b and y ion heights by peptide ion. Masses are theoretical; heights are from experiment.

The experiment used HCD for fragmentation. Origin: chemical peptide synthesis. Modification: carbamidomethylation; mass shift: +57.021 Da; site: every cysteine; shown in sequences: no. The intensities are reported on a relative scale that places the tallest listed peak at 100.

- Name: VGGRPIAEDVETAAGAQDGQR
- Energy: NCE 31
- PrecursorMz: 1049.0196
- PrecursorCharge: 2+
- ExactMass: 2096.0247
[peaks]
360.199(100) <y3>
895.463(46) <b9>
1737.840(39) <b18>
1202.576(32) <y12>
370.220(31) <b4>
175.119(23) <y1>
1727.819(14) <y17>
974.465(13) <y10>
1123.574(11) <b11>
780.436(8) <b8>
1317.603(8) <y13>
731.343(8) <y7>
1103.508(8) <y11>
1366.696(7) <b14>
873.417(6) <y9>
802.380(6) <y8>
1517.683(5) <y15>
1446.646(5) <y14>
1295.659(5) <b13>
475.226(4) <y4>
864.413(4) <y17++>
1622.813(4) <b17>
1494.755(3) <b16>
648.333(3) <b13++>
580.357(2) <b6>
//

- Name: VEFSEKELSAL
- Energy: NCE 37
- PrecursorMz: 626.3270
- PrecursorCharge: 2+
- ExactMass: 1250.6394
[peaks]
229.118(100) <b2>
132.102(54) <y1>
203.139(28) <y2>
849.399(16) <b7>
876.467(13) <y8>
660.393(12) <y6>
789.435(9) <y7>
1023.536(9) <y9>
376.187(7) <b3>
962.483(6) <b8>
290.171(5) <y3>
1049.515(4) <b9>
463.219(3) <b4>
//

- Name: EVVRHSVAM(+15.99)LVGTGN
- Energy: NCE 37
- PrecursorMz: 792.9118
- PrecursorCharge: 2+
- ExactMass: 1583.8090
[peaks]
513.263(100) <b9++>
439.746(60) <b8++>
404.227(14) <b7++>
569.805(14) <b10++>
878.484(14) <b8>
190.082(13) <y2>
133.061(11) <y1>
807.447(9) <b7>
1025.520(9) <b9>
484.288(8) <b4>
708.379(8) <b6>
291.130(5) <y3>
621.347(5) <b5>
1138.604(5) <b10>
348.151(4) <y4>
229.118(4) <b2>
447.220(4) <y5>
619.340(3) <b11++>
1237.672(2) <b11>
1294.694(1) <b12>
//

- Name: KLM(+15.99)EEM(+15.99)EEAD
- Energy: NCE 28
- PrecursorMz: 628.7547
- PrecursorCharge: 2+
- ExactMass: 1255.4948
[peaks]
1052.427(100) <b8>
205.082(95) <y2>
923.385(63) <b7>
526.717(60) <b8++>
794.342(44) <b6>
134.045(37) <y1>
462.196(31) <b7++>
389.222(29) <b3>
562.236(29) <b9++>
647.307(22) <b5>
1123.465(12) <b9>
397.675(10) <b6++>
242.186(7) <b2>
518.264(5) <b4>
334.124(5) <y3>
463.167(3) <y4>
//

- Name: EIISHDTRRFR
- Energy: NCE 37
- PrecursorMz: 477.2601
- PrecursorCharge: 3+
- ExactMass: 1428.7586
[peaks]
537.781(100) <y8++>
368.222(90) <y5++>
594.323(89) <y9++>
175.119(78) <y1>
494.265(21) <y7++>
243.134(18) <b2>
425.736(18) <y6++>
322.187(13) <y2>
554.797(8) <b9++>
//

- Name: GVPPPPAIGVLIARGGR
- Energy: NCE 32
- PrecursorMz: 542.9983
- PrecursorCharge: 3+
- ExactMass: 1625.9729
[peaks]
638.896(100) <y13++>
687.422(52) <y14++>
590.370(31) <y12++>
735.949(30) <y15++>
157.097(3) <b2>
541.843(3) <y11++>
449.783(2) <y9++>
506.325(2) <y10++>
254.150(1) <b3>
175.119(1) <y1>
289.162(1) <y3>
729.429(1) <b8>
726.938(1) <b16++>
1179.732(1) <y12>
1276.785(1) <y13>
742.468(1) <y7>
898.558(1) <y9>
629.384(1) <y6>
516.300(1) <y5>
1011.642(1) <y10>
351.203(1) <b4>
//

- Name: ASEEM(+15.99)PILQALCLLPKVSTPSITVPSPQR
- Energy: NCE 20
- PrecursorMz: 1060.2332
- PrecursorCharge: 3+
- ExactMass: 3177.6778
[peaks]
1308.251(100) <y24++>
564.197(76) <b5>
797.452(66) <y15++>
1082.612(42) <y20++>
1081.600(34) <y10>
584.315(29) <y5>
1203.183(27) <y22++>
1146.641(25) <y21++>
990.551(21) <y18++>
417.162(21) <b4>
774.334(17) <b7>
887.418(15) <b8>
1049.550(14) <b19++>
853.994(13) <y16++>
1015.477(13) <b9>
784.431(11) <y7>
1381.769(11) <y25++>
1047.093(10) <y19++>
541.304(10) <y10++>
1585.796(9) <b14>
1269.680(8) <y12>
1472.712(8) <b13>
1593.896(7) <y15>
1182.648(7) <y11>
1086.514(6) <b10>
1199.598(6) <b11>
288.119(5) <b3>
1298.192(5) <b24++>
175.119(4) <y1>
683.383(4) <y6>
1259.725(4) <y23++>
159.076(3) <b2>
//

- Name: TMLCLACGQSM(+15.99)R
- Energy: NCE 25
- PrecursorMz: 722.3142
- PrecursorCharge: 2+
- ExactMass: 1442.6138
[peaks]
825.334(100) <y7>
754.297(74) <y6>
233.095(71) <b2>
1098.449(66) <y9>
606.270(58) <y10++>
938.418(55) <y8>
594.266(48) <y5>
690.331(33) <b6>
1211.533(32) <y10>
346.180(28) <b3>
549.728(15) <y9++>
506.210(10) <b4>
175.119(9) <y1>
619.294(9) <b5>
//

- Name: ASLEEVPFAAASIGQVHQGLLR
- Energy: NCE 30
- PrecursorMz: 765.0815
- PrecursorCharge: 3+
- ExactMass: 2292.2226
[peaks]
832.965(100) <y16++>
1007.574(24) <y9>
723.426(15) <y6>
1207.691(13) <y11>
710.905(13) <y14++>
1278.728(11) <y12>
675.386(10) <y13++>
639.867(8) <y12++>
586.367(8) <y5>
175.119(7) <y1>
784.439(7) <y15++>
401.203(7) <b4>
1120.659(7) <y10>
1349.765(7) <y13>
458.309(6) <y4>
822.494(6) <y7>
950.553(5) <y8>
604.349(5) <y11++>
530.246(5) <b5>
629.314(5) <b6>
288.203(4) <y2>
504.291(4) <y9++>
1420.802(3) <y14>
159.076(3) <b2>
272.160(2) <b3>
//

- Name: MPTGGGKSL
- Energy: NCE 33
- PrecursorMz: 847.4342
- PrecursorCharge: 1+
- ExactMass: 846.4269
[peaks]
716.394(100) <y8>
629.308(95) <b7>
518.293(51) <y6>
330.148(44) <b3>
619.341(35) <y7>
229.101(32) <b2>
444.191(27) <b5>
347.229(26) <y3>
501.213(25) <b6>
404.250(23) <y4>
//

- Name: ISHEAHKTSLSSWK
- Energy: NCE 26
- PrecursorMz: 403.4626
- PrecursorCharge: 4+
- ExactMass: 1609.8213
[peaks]
499.920(100) <y13+++>
507.256(38) <y4>
470.909(23) <y12+++>
420.224(18) <y3>
147.113(12) <y1>
496.251(9) <b9++>
333.192(9) <y2>
637.330(8) <y11++>
382.208(7) <y10+++>
201.123(7) <b2>
808.420(6) <y7>
468.761(6) <y8++>
302.159(5) <b8+++>
397.875(5) <b11+++>
368.865(4) <b10+++>
707.372(4) <y6>
537.291(4) <y9++>
254.132(3) <y4++>
467.225(3) <b4>
572.809(3) <y10++>
620.340(3) <y5>
452.735(3) <b8++>
402.212(3) <b7++>
210.616(2) <y3++>
552.793(2) <b10++>
338.182(2) <b3>
//

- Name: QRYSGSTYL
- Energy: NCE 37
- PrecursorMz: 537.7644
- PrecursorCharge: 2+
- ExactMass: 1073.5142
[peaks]
780.363(100) <b7>
132.102(49) <y1>
295.165(38) <y2>
679.316(33) <b6>
592.284(31) <b5>
268.135(21) <b4++>
943.427(20) <b8>
285.167(14) <b2>
535.262(4) <b4>
448.230(3) <b3>
//

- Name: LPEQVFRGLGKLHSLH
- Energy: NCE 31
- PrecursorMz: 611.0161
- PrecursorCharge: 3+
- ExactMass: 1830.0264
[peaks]
156.077(100) <y1>
810.952(56) <y14++>
859.478(53) <y15++>
746.431(34) <y13++>
781.944(21) <b14++>
682.401(18) <y12++>
567.314(16) <b5>
838.486(13) <b15++>
632.867(12) <y11++>
356.193(11) <y3>
211.144(11) <b2>
738.428(9) <b13++>
493.252(9) <y4>
606.336(8) <y5>
269.161(8) <y2>
791.452(8) <y7>
613.356(6) <b11++>
559.333(5) <y10++>
340.187(5) <b3>
669.898(3) <b12++>
468.245(3) <b4>
927.505(2) <b8>
1225.705(2) <b11>
303.672(2) <y5++>
464.256(2) <b8++>
247.130(2) <y4++>
396.230(1) <y7++>
961.558(1) <y9>
1363.796(1) <y12>
1040.589(1) <b9>
520.798(1) <b9++>
481.283(1) <y9++>
435.745(1) <b7++>
//

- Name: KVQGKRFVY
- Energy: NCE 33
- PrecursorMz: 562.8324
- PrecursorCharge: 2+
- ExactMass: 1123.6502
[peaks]
897.494(100) <y7>
996.562(47) <y8>
769.436(47) <y6>
472.295(27) <b8++>
498.785(13) <y8++>
449.251(13) <y7++>
228.171(9) <b2>
182.081(8) <y1>
584.319(6) <y4>
712.414(5) <y5>
356.229(5) <b3>
422.761(4) <b7++>
697.447(2) <b6>
281.150(2) <y2>
349.227(2) <b6++>
943.584(1) <b8>
844.515(1) <b7>
//